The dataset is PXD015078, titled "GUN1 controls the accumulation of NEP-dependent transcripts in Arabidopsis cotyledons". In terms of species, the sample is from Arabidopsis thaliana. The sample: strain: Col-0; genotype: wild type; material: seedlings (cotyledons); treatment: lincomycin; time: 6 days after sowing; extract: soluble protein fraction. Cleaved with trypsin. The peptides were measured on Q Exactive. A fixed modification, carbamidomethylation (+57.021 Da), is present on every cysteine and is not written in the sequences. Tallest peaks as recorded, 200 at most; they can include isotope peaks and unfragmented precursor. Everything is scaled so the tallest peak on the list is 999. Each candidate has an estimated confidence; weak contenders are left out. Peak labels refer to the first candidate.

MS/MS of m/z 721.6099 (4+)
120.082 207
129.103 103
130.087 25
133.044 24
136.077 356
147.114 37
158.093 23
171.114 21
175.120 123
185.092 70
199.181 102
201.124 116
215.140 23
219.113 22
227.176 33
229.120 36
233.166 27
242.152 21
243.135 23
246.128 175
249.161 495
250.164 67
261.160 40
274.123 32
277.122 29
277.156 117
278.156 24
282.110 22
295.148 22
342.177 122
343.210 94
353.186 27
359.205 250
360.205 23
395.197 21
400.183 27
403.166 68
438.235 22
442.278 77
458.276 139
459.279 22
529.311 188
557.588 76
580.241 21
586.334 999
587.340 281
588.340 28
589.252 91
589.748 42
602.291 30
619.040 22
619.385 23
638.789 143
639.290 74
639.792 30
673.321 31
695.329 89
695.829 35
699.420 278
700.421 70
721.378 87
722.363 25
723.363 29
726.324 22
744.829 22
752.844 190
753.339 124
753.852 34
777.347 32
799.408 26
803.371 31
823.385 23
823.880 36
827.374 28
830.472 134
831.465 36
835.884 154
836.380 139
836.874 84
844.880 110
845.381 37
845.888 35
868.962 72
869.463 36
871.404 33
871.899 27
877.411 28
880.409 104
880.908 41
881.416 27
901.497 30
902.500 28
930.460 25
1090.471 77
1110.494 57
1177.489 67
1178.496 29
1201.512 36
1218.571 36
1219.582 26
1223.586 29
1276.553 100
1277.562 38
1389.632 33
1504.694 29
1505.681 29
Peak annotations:
- 175.120: y1 +R
- 359.205: y3 +PS
- 458.276: y4 +V
- 529.311: y5 +A
- 586.334: y6 +G
- 699.420: y7 +L
- 901.497: y9 +AM
- 277.156: b2 +YI
- 158.093: y1-NH3
- 342.177: y3-NH3
- 249.161: a2
- 171.114: LG internal
- 185.092: PS internal
- 201.124: LD-CO internal
- 229.120: LD internal
- 242.152: LGA internal
- 400.183: PSNT internal
- 120.082: imm. F
- 136.077: imm. Y
- 250.164: a2 13C
- 360.205: y3 13C
- 459.279: y4 13C
- 587.340: y6 13C
- 588.340: y6 13C2
- 700.421: y7 13C
- 902.500: y9 13C
Sequence: YIPSNTFSHYDQVLDTTAMLGAVPSR, 90%
Modifications: none
Elemental formula: C128H195N33O41S
Matched intensity: 50%
Cleavages seen: 8 of 25
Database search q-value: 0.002
Measured neutral mass: 2882.410 Da